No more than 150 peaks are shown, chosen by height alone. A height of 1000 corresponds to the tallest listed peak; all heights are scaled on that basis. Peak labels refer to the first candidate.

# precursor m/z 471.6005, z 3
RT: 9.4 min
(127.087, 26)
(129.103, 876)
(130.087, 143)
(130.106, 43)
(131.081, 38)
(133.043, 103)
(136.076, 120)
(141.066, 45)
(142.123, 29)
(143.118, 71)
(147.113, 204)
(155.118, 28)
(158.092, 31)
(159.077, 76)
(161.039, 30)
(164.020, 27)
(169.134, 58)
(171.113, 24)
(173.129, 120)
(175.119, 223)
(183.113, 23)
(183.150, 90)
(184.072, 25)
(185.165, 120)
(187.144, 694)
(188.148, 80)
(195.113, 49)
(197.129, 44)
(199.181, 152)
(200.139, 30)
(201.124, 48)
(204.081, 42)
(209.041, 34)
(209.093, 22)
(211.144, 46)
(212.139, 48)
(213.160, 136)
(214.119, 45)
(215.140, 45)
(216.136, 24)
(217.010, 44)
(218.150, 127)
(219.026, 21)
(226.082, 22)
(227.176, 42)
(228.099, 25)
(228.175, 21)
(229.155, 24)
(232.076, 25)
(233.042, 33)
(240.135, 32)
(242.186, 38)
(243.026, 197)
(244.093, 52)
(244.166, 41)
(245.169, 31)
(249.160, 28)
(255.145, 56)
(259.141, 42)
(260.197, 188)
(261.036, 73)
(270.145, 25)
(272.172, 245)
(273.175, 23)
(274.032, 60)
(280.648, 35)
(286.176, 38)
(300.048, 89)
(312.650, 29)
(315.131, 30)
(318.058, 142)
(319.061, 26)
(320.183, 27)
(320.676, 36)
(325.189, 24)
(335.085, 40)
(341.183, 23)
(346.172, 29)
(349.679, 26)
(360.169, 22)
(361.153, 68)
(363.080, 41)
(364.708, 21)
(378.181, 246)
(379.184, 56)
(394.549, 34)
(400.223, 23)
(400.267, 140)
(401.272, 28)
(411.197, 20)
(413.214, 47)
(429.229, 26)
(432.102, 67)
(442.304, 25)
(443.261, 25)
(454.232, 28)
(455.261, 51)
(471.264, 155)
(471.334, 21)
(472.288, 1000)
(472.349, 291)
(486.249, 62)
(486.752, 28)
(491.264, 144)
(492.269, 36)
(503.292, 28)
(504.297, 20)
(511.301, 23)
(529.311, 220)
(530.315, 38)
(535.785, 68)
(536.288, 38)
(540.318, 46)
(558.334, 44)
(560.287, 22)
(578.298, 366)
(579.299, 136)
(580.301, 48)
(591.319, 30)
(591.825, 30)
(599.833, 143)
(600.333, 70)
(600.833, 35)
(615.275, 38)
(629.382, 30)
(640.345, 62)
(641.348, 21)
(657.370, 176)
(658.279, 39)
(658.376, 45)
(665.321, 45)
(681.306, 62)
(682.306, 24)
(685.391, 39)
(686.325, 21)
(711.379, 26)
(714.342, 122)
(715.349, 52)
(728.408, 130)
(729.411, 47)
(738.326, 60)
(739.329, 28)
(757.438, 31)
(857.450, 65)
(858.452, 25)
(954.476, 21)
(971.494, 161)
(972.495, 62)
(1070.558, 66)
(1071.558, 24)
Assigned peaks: y1 +R = 175.12; y2 +P = 272.17; y3 +K = 400.27; y4 +E = 529.31; y5 +Q = 657.37; y6 +A = 728.41; y6²⁺ = 364.71; y7 +E = 857.45; y7²⁺ = 429.23; y8 +N = 971.49; y8²⁺ = 486.25; y9 +V = 1070.56; y9²⁺ = 535.79; y10²⁺ +K = 599.83; y10³⁺ = 400.22; b2 +TL = 215.14; b4 +KV = 442.30; b6 +NE = 685.39; y1-NH3 = 158.09; y2-NH3 = 255.15; y4-H2O = 511.30; y5-NH3 = 640.35; y5-H2O²⁺ = 320.18; y5-NH3²⁺ = 320.68; y6-NH3 = 711.38; y10-NH3²⁺ = 591.32; b2-H2O = 197.13; a2 = 187.14; internal-NEA = 315.13; a2+i = 188.15; y2+i = 273.18; y3+i = 401.27; y8²⁺+i = 486.75; y4+i = 530.32; y9²⁺+i = 536.29; y10-NH3²⁺+i = 591.83; y10²⁺+i = 600.33; y10²⁺+2i = 600.83; y5-NH3+i = 641.35; y5+i = 658.38; y6+i = 729.41; y7+i = 858.45; y8+i = 972.50; y9+i = 1071.56
Leading candidate: TLKVNEAQEKPR (very strong, 99%)
PTMs: none; Molecular formula: C60H105N19O20; Monoisotopic mass: 1411.7783 Da; Precursor error: +0.9 ppm; Share of listed intensity explained: 30%; Backbone bonds with an ion: 10 of 11; Neutral mass: 1411.780 Da

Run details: Digestion protease: trypsin. The spectra come from Q Exactive, and fragmentation was by HCD.